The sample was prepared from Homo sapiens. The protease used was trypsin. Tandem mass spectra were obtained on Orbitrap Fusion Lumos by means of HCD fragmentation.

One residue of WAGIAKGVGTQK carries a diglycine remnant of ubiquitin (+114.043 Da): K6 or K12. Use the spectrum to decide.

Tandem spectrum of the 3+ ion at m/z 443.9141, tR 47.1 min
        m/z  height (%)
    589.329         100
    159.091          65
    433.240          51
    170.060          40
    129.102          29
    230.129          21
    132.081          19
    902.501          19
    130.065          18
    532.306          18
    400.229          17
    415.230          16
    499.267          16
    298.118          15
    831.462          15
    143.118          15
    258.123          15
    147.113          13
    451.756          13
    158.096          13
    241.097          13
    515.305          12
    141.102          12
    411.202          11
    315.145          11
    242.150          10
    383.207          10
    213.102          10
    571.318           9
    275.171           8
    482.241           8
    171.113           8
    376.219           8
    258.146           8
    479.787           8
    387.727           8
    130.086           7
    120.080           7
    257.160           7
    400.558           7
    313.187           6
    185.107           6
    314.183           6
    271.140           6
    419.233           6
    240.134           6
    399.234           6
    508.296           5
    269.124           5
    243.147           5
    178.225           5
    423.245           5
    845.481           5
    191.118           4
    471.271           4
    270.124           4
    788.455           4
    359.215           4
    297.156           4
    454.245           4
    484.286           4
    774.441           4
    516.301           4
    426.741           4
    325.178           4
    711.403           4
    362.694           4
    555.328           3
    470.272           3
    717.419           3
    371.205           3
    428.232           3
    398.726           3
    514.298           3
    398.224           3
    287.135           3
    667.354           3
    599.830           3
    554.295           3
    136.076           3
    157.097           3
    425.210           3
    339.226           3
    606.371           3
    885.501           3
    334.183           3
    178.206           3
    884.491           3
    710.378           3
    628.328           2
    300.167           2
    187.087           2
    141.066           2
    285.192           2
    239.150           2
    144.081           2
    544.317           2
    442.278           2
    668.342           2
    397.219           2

The site that agrees with y4 at 433.240, y5 at 532.306 and y6 at 589.329 is K6 and not K12. K6 is the modified position, so the peptide reads WAGIAK(+114.04)GVGTQK.

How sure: high, 99%
Peak annotations: 129.10 = y1-H2O, 130.09 = y1-NH3, 143.12 = internal GI-CO, 147.11 = y1, 157.10 = internal GV, 159.09 = immonium W, 171.11 = internal GI, 230.13 = a2, 242.15 = internal AGI, 257.16 = y2-H2O, 258.12 = b2, 258.15 = y2-NH3, 269.12 = internal GTQ-H2O, 275.17 = y2, 287.14 = internal GTQ, 300.17 = internal K(+114.04)G, 313.19 = internal AGIA, 314.18 = internal AK(+114.04), 315.15 = b3, 362.69 = b6-NH3 2+, 371.21 = b6 2+, 376.22 = y3, 399.23 = internal K(+114.04)GV, 415.23 = y4-H2O, 428.23 = b4, 433.24 = y4, 451.76 = y8 2+, 470.27 = internal AK(+114.04)GV, 471.27 = a5, 484.29 = internal GIAK(+114.04), 499.27 = b5, 508.30 = y9 2+, 514.30 = y5-H2O, 532.31 = y5, 571.32 = y6-H2O, 589.33 = y6, 831.46 = y7, 884.49 = y8-H2O, 885.50 = y8-H2O iso1, 902.50 = y8